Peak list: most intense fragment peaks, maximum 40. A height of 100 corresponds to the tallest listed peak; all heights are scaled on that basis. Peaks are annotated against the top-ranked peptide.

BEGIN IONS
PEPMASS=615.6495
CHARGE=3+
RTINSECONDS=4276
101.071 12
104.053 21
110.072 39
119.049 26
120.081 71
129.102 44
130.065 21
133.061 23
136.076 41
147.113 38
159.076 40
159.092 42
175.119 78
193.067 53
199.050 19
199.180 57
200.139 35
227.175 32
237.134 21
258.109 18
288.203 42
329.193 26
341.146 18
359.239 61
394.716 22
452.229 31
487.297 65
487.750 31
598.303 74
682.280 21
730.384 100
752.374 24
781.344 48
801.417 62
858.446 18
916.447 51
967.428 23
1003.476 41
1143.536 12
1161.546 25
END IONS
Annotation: 175.119 [y1] | 288.203 [y2] | 359.239 [y3] | 487.297 [y4] | 730.384 [y6] | 801.417 [y7] | 916.447 [y8] | 1003.476 [y9] | 1161.546 [y11] | 227.175 [b2] | 1143.536 [y11-18] | 199.180 [a2] | 159.076 [internal SA] | 258.109 [internal EQ] | 101.071 [Imm-Q]
Peptide call: LLEQTVSASDADQQALR [0.99]
Molecular formula: C76H129N23O30
Calculated monoisotopic mass: 1843.9276 Da
Mass error: -0.5 ppm
Backbone bonds with an ion: 10 of 16
Source protein: Inter-alpha-trypsin inhibitor heavy chain H4 (ITIH4, Q14624)
Residues: 556-572
Species: Homo sapiens
Neutral mass: 1843.927 Da
Residues the ladder does not order: E3-V6, S7-A8, D12-Q13

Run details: The sample was taken from Homo sapiens. Conditions of this sample: extract: depleted plasma, basic reversed-phase peptide fraction; fraction: 5. The spectra were recorded with HCD fragmentation.